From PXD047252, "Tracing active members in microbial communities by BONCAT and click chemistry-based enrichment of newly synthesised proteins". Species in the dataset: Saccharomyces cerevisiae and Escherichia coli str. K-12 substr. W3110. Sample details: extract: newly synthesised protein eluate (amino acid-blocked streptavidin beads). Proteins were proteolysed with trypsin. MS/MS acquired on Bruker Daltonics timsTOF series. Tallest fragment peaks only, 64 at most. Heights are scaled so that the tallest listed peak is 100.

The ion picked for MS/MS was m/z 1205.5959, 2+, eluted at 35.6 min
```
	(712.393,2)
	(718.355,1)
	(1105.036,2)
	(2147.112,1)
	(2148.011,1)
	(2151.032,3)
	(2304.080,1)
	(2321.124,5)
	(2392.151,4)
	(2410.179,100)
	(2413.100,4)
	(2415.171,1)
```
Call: TPGHPEVGYTAGVETTTGPLGQGIA
Confidence: 0.60
Ion assignments:
```
	(712.393,2) y8
	(718.355,1) b7
	(1105.036,2) none
	(2147.112,1) none
	(2148.011,1) none
	(2151.032,3) b22
	(2304.080,1) b24-17
	(2321.124,5) b24
	(2392.151,4) none
	(2410.179,100) precursor
	(2413.100,4) none
	(2415.171,1) none
```